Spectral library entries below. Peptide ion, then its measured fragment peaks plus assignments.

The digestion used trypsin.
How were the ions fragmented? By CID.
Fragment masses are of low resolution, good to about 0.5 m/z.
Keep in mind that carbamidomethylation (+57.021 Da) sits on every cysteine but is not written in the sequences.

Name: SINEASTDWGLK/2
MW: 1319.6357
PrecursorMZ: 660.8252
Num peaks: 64
317.2 3 y3
375.1 5
377.1 3
433.7 3
444.2 4 b4
448.1 3
488.5 3
497.2 4 b5-18
503.3 4 y4
515.2 3 b5
542.5 4
551.8 3
560.1 4
560.8 14 y10^2
561.7 4
573.6 5
574.3 5
587.7 2
607.9 100
608.8 20
611.2 3
616.5 3
618.2 3 y5
619.4 3
625.4 7
626.4 6
629.5 5
633.9 65
634.5 31
635.2 3
636.0 3
640.4 4
642.4 14
643.3 12
644.1 5
648.4 8
649.3 4
650.5 3
651.6 25 precursor-18^2
652.4 10
672.3 2
673.4 3
719.3 6 y6
720.3 3 y6 13C
759.5 4
760.5 5
761.5 4
806.4 14 y7
807.3 7 y7 13C
830.4 7
831.4 7
832.3 6
833.5 6
834.5 3
877.5 12 y8
878.4 4 y8 13C
944.6 5
945.5 5
1004.3 3 b9
1006.5 4 y9
1036.5 5
1120.5 7 y10
1121.5 4 y10 13C
1174.5 3 b11
Confidence in the match: very high

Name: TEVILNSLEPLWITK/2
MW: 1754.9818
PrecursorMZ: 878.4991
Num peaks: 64
361.1 22 y3
547.2 24 y4
734.4 30
748.2 21
755.6 19
757.4 92 y6 or b7
758.4 28
761.0 18
769.8 40
772.6 21
778.3 23
787.2 18
788.9 26
790.0 23
797.2 24
804.6 18
813.5 28
815.2 19
820.3 19
825.5 59
826.5 36
828.0 57 y14^2
829.8 24
831.0 19
832.1 25
834.4 25
837.5 32
838.5 33
839.9 23
840.9 22
842.3 27
843.7 76
844.7 26
845.6 18
847.7 32
850.6 46
852.0 100
853.3 55
855.7 25
857.4 26
860.4 73
861.5 69
865.5 20
867.0 52
868.2 25
869.5 69 precursor-18^2
886.4 22 y7
916.2 20
949.5 21
982.5 23 b9-17 or y8-17
994.5 25
999.6 72 y8
1000.5 20 y8 13C
1086.6 17 y9
1088.7 24
1089.8 17
1160.6 18
1200.7 31 y10
1201.7 17 y10 13C
1209.5 26 b11
1313.7 25 y11
1395.7 42 b12
1396.7 19 b12 13C
1467.7 19
Confidence in the match: very high

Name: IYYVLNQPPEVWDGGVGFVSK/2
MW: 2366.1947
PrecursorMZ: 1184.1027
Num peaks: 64
540.2 4
749.3 5 b6-17
764.4 4
778.4 5
860.2 4
865.4 5 y9
877.4 17 b7-17
878.5 6 b7-17 13C
894.4 19 b7
964.4 7
995.1 4
1022.0 5
1037.6 4
1043.2 5
1051.5 4 y10
1052.5 4
1055.4 4
1072.5 5
1081.6 8
1093.7 6
1096.6 7
1101.2 4
1102.4 4
1107.6 5
1111.5 5
1125.3 5
1127.1 9
1130.0 9
1133.1 5
1134.6 12
1135.6 6
1138.1 4
1142.8 17
1143.8 9
1145.4 6
1147.6 5
1149.2 14
1150.7 6 y11
1151.4 13
1152.1 9
1155.3 8
1156.5 11
1157.5 18
1158.6 5
1160.5 7
1165.1 8
1165.7 7
1166.6 23
1195.9 4
1210.0 4
1299.8 6
1316.6 4 b11
1351.0 4
1377.0 5
1399.0 5
1457.8 8
1465.6 4
1473.7 100 y14
1474.7 35 y14 13C
1475.9 7
1584.7 6 y15-17
1601.8 4 y15
1715.8 10 y16
1830.8 4 b16
Confidence in the match: very high

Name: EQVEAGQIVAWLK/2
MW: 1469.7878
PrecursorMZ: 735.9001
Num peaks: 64
260.2 32 y2
339.2 22 b3-18
446.3 39 y3
468.3 18 b4-18
517.3 67 y4
518.6 21
539.1 21
554.3 20
596.2 16 b6-18
605.3 19
606.5 22
608.3 22
612.2 18
616.3 45 y5
633.6 17
634.7 18
649.1 16
658.8 17
662.6 19
664.7 25
675.8 28
696.4 17
700.7 28
705.5 25
707.2 22
709.2 68
714.5 20
715.7 18
717.8 62
721.1 22
723.0 28
724.1 19
725.2 22
727.0 87 precursor-18^2
727.7 24
729.2 16
790.9 44
791.7 18
837.3 83 b8-18
838.5 23 b8-18 13C
843.6 19
859.4 17
863.3 27
887.1 23
904.3 16
914.5 100 y8
915.5 47 y8 13C
936.3 54
937.3 24
954.5 28 b9
968.4 16
985.5 48 y9
986.5 40
994.2 19
1007.5 60 b10-18
1025.4 16 b10
1114.6 72 y10
1115.6 25 y10 13C
1193.4 47
1194.6 17
1211.6 27 b11
1213.7 26 y11
1214.8 16 y11 13C
1306.6 39 b12-18
Confidence in the match: very high